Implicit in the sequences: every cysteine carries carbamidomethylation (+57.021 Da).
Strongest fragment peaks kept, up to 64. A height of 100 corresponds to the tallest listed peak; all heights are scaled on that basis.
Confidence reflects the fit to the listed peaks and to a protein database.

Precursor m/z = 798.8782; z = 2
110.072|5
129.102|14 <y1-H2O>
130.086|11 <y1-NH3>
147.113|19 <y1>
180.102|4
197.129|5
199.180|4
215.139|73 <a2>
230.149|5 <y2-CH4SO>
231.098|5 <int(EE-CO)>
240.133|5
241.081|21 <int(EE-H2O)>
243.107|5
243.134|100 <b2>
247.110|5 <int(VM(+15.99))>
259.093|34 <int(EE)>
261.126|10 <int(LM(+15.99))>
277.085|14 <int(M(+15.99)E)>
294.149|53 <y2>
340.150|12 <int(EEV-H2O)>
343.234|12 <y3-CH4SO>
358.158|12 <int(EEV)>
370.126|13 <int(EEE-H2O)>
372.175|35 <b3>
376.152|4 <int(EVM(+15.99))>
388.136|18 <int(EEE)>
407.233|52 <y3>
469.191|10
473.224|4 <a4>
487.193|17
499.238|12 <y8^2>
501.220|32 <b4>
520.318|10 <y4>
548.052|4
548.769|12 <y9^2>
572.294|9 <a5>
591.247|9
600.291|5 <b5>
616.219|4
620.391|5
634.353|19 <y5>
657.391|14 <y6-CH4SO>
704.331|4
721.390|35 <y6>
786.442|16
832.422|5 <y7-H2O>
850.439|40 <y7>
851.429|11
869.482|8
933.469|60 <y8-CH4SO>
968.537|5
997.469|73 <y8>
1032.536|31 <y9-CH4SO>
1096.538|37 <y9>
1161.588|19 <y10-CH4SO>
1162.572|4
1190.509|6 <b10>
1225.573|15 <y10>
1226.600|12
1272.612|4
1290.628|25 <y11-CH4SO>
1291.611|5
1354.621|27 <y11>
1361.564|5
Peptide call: IEEEVM(+15.99)ESNILM(+15.99)K (99%)
Modified residues: oxidation on M6 and oxidation on M12
Chemical formula: C66H113N15O26S2
Monoisotopic mass: 1595.7423 Da
Error: -0.3 ppm
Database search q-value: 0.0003
Protein match: GB1/RHD3-type G domain-containing protein (SEY1, A0A8S8ZF01)
Species: Sordaria macrospora

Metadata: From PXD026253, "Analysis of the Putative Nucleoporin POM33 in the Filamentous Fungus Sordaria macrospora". The sample was obtained from Sordaria macrospora. Sample conditions: material: mycelium; medium: biomalt maize medium (BMM), liquid; time: 3 days growth; extract: anti-TagRFP-T pulldown, in-gel tryptic digest. Cleaved with trypsin. Instrument for these spectra: Q Exactive HF. The software merged each recognised isotope cluster into one peak at charge 1.